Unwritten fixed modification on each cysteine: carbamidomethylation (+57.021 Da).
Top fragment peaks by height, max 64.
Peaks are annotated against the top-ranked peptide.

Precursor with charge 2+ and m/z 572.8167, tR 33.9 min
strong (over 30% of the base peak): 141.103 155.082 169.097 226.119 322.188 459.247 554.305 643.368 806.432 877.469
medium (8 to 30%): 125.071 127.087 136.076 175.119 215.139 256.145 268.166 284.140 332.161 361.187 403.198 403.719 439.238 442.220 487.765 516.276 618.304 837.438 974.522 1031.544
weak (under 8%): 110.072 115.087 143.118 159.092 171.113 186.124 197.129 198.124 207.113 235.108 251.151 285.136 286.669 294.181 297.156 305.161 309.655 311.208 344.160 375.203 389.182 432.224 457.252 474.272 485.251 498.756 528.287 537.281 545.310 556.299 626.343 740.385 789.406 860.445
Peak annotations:
- 175.119: y1 +R
- 322.188: y2 +F
- 459.247: y3 +H
- 643.368: y5 +AL
- 806.432: y6 +Y
- 403.719: y6(2+)
- 877.469: y7 +A
- 439.238: y7(2+)
- 974.522: y8 +P
- 487.765: y8(2+)
- 1031.544: y9 +G
- 516.276: y9(2+)
- 171.113: b2 +IG
- 268.166: b3 +P
- 305.161: y2-NH3
- 442.220: y3-NH3
- 626.343: y5-NH3
- 789.406: y6-NH3
- 860.445: y7-NH3
- 143.118: a2
- 127.087: int(GP-CO)
- 141.103: int(PA-CO)
- 155.082: int(GP)
- 169.097: int(PA)
- 207.113: int(AY-CO)
- 226.119: int(GPA)
- 235.108: int(AY)
- 251.151: int(LH)
- 285.136: int(HF)
- 332.161: int(PAY)
- 389.182: int(GPAY)
- 403.198: int(PAYA)
- 485.251: int(YALH)
- 110.072: imm. H
- 136.076: imm. Y
Peptide candidates:
* IGPAYALHFR 0.99
PTMs: none
Elemental formula: C55H81N15O12
Calculated monoisotopic mass: 1143.6189 Da
Error: -0.1 ppm
Order not shown by the fragments: A6-L7

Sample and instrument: Conditions of this sample: run type: standard. Fragmentation type: HCD. Source: synthetic peptides.